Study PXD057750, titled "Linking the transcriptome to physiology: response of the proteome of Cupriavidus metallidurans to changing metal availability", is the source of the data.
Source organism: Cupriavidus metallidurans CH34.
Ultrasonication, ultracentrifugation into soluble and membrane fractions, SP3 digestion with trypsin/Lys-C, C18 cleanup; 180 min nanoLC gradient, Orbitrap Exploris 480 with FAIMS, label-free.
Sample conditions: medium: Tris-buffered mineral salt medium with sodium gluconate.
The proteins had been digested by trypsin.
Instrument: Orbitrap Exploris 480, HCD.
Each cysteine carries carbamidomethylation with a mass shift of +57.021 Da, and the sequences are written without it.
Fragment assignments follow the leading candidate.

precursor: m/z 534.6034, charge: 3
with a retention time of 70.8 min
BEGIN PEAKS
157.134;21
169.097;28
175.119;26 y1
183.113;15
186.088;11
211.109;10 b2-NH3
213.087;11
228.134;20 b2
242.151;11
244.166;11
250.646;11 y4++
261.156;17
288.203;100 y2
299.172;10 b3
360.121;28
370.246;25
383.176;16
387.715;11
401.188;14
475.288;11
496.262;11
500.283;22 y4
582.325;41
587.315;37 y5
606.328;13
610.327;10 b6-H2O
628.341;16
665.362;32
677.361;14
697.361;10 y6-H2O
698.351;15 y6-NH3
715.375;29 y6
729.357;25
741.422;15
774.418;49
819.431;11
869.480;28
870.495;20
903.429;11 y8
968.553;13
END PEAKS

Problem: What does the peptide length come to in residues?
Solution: 15 residues long.

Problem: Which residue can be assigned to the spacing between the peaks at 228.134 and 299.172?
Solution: Gap of 71.038 observed, consistent with residue mass 71.037 for alanine (A).

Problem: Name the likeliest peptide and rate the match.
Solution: {"LNAELSAGMQSPDIR": "99%"}
Probable co-eluting peptide: KAGLPDM[+15.9949]VPAMTINK (3+), giving y2 261.156, b4 370.246, y4 475.288, b6 582.325, y5 606.328, y6 677.361, b7 729.357, y7 774.418